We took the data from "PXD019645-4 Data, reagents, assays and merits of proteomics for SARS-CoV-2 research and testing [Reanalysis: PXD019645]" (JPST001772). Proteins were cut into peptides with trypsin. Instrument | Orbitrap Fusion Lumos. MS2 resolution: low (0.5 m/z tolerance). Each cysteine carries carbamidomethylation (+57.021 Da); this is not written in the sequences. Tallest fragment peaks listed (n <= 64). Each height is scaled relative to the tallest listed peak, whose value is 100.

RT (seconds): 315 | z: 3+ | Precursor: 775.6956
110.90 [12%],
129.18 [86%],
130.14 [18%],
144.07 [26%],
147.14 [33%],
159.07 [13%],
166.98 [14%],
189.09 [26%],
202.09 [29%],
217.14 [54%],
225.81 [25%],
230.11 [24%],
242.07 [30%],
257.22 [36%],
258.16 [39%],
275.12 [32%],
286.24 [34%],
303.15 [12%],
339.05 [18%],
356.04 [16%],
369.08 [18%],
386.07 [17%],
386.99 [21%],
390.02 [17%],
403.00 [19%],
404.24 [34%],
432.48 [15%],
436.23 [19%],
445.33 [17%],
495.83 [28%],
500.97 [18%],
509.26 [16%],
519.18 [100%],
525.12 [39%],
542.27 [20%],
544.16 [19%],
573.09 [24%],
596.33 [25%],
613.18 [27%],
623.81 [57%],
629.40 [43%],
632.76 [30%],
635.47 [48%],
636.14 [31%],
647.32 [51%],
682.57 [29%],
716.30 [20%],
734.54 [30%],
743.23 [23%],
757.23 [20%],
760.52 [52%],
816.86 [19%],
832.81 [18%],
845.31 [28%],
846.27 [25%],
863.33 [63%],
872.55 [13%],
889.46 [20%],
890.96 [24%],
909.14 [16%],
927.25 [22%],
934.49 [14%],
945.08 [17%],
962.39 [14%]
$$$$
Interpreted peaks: 129.18: y1-H2O, 147.14: y1, 189.09: a2, 217.14: b2, 257.22: y2-H2O, 258.16: y2-NH3, 275.12: y2, 404.24: y3, 432.48: b8(2+), 445.33: y7(2+), 495.83: y8(2+), 519.18: y4, 525.12: b10(2+), 623.81: b12-H2O(2+), 632.76: b12(2+), 647.32: y5, 682.57: y12(2+), 760.52: y6, 832.81: y15(2+), 845.31: b8-H2O, 863.33: b8, 889.46: y7, 945.08: y17-H2O(2+), 962.39: b9
Candidate: DTSDKNDSVSNTATEIKDEQK (99%)
PTMs: none; Error: +1.5 ppm; Share of listed intensity explained: 51%; Bonds covered: 14 of 20; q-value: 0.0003; Observed mass: 2324.065 Da; Order not shown by the fragments: D1-T2, S3-N6, D7-S8, N11-T12